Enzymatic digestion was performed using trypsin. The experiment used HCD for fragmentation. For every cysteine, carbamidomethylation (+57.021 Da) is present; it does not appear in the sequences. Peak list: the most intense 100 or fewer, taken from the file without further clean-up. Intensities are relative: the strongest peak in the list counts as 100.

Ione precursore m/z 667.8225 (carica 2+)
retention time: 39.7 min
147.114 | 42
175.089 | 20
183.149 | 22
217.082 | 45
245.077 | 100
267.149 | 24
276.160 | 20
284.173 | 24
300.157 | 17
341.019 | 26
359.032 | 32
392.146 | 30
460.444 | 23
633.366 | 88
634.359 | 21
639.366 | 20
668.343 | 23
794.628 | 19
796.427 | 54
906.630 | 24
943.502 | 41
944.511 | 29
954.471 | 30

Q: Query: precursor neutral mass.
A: With 1.00728 as the proton mass, (m/z − 1.00728) × 2 = 1333.630 Da.

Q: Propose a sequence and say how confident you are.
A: DEFFYPLFEK, 99%

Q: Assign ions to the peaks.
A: b2 at 245.08, y5 at 633.37, y6 at 796.43, a2 at 217.08, y1 at 147.11, y7 at 943.50, b3 at 392.15, y7 isotope at 944.51, y2 at 276.16

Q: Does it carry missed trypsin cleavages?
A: Missed sites: 0.

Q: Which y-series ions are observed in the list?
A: y1, y2, y5, y6 and y7.